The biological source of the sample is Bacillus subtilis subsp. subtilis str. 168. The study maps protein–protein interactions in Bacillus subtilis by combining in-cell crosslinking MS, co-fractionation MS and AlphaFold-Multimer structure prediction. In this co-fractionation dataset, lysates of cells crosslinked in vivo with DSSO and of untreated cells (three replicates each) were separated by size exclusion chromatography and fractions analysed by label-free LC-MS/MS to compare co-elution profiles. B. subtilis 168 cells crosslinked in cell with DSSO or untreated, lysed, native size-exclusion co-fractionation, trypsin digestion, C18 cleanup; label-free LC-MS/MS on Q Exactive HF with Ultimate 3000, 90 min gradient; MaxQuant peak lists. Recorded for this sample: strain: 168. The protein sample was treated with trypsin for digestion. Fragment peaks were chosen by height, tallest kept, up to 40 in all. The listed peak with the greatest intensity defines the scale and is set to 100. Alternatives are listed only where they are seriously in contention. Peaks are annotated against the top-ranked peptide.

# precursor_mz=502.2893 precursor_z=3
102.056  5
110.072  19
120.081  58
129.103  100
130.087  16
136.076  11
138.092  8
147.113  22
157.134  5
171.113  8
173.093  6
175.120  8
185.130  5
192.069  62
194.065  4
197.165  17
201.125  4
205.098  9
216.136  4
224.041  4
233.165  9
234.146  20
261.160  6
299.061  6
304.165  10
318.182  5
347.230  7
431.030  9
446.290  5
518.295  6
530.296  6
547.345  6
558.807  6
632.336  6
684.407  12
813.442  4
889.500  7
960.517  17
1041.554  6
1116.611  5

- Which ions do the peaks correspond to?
  147.113 -> y_1, 234.146 -> y_2, 347.230 -> y_3, 547.345 -> y_5, 684.407 -> y_6, 813.442 -> y_7, 960.517 -> y_8, 530.296 -> y_9^2, 1116.611 -> y_10, 558.807 -> y_10^2, 632.336 -> y_11^2, 129.103 -> y_1-H2O, 130.087 -> y_1-NH3, 216.136 -> y_2-H2O, 1041.554 -> b_9-H2O, 201.125 -> internal TV, 205.098 -> internal FG, 233.165 -> internal IF-CO, 261.160 -> internal IF, 304.165 -> internal FGV, 318.182 -> internal IFG, 102.056 -> imm E, 110.072 -> imm H, 120.081 -> imm F

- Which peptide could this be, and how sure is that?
  #1 KIFGVFEHTVLSK (0.99)

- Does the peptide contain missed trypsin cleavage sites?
  The enzyme failed to cut after K1, giving a count of 1.

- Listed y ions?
  y1, y2, y3, y5, y6, y7, y8, y9, y10 and y11.